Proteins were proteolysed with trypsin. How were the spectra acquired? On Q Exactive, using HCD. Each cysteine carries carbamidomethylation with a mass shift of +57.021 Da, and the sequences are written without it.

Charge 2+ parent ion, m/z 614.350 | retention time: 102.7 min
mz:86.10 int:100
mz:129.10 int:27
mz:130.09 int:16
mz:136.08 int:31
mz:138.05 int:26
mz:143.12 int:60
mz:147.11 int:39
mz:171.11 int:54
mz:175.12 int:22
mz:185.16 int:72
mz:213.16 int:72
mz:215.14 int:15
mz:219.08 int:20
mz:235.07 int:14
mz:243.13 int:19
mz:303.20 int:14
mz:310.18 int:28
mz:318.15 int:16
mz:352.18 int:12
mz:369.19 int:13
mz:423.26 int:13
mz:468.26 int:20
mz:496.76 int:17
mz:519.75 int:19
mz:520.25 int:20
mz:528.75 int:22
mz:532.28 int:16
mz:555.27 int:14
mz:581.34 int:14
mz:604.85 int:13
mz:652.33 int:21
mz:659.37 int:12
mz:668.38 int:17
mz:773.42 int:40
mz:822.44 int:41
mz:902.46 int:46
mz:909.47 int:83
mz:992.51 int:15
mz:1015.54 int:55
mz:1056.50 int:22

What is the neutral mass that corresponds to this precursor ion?
M = (m/z − 1.00728) × 2 = 1226.685 Da.

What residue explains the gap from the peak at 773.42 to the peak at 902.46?
The interval measures 129.04 and matches glutamate (E), residue mass 129.04.

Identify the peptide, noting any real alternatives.
VLLENGEAVGVK
Confidence: secure

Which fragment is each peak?
86.10 -> immonium L/I, 129.10 -> y1-H2O, 130.09 -> y1-NH3, 147.11 -> y1, 185.16 -> a2, 213.16 -> b2, 303.20 -> y3, 659.37 -> y7, 773.42 -> y8, 902.46 -> y9, 1015.54 -> y10
Likely also present: VAM(+15.99)SGLNDLYK/2 at m/z 613.81, with 171.11 -> b2, 310.18 -> y2, 318.15 -> b3, 423.26 -> y3, 652.33 -> y5, 822.44 -> y7, 909.47 -> y8, 1056.50 -> y9